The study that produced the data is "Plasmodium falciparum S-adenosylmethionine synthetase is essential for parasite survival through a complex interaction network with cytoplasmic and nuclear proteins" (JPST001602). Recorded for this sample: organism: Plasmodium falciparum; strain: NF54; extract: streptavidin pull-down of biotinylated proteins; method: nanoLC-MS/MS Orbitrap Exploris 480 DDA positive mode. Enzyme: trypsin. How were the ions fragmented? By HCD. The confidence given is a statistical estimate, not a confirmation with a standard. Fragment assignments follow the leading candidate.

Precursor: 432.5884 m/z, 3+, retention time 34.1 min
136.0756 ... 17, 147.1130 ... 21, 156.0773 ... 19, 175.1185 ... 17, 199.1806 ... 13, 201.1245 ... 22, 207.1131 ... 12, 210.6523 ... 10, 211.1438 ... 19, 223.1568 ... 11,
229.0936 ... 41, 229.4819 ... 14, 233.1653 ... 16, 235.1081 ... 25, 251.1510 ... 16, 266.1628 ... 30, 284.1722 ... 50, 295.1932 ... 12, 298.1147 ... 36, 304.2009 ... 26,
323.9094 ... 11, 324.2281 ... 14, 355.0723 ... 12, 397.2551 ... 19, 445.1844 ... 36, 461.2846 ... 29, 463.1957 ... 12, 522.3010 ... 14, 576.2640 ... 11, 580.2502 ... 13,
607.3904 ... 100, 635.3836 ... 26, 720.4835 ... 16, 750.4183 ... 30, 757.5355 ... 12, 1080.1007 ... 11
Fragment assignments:
147.1130 → y1
284.1722 → y2
397.2551 → y3
607.3904 → y5
304.2009 → y5 2+
720.4835 → y6
229.0936 → b2
463.1957 → b4
266.1628 → y2-H2O
298.1147 → b3-H2O
445.1844 → b4-H2O
207.1131 → internal SF-CO
211.1438 → internal IP
223.1568 → internal IH-CO
235.1081 → internal SF
251.1510 → internal IH
324.2281 → internal IIP
461.2846 → internal PLIH
Top candidate: NNSFIIPLIHK [0.99]
Mods: none
Chemical formula: C61H98N16O15
Calculated mass: 1294.7398 Da
Precursor mass error: +2.8 ppm
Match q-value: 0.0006
Neutral mass: 1294.743 Da
Order not fixed by the main ion series: S3-F4, P7-L8